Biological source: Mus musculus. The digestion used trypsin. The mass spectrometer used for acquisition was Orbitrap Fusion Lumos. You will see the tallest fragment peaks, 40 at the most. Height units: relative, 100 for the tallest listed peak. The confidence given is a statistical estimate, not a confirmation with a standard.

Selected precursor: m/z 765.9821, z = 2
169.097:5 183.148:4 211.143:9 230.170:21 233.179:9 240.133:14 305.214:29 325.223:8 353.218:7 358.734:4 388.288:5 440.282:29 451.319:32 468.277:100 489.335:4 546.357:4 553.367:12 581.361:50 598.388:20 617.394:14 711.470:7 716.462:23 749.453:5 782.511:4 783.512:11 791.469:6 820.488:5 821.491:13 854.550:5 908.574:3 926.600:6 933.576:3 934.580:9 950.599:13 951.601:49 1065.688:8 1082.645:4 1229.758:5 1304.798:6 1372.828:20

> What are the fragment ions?
| m/z | ion |
|---|---|
| 169.097 | int PA |
| 183.148 | int IP-CO |
| 211.143 | int IP |
| 240.133 | int PAA |
| 305.214 | tag ion |
| 353.218 | int IPAA |
| 440.282 | a(1) |
| 451.319 | y(1) |
| 468.277 | b(1) |
| 553.367 | a(2) |
| 581.361 | b(2) |
| 598.388 | y(2) |
| 711.470 | y(3) |
| 749.453 | b(4) |
| 782.511 | y(4) |
| 820.488 | b(5) |
| 933.576 | b(6) |
| 950.599 | y(6) |

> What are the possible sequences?
[+304.2071]-YIPAAIFK[+304.2071]
Est. probability: 99%

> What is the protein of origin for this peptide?
Aldo-keto reductase family 1 member C21 (Akr1c21, Q91WR5), residues 305 to 312.

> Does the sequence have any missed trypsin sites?
No missed sites.

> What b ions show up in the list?
b1, b2, b4, b5 and b6.

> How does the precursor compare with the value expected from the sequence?
The computed m/z is 765.9806; the error is therefore +1.9 ppm.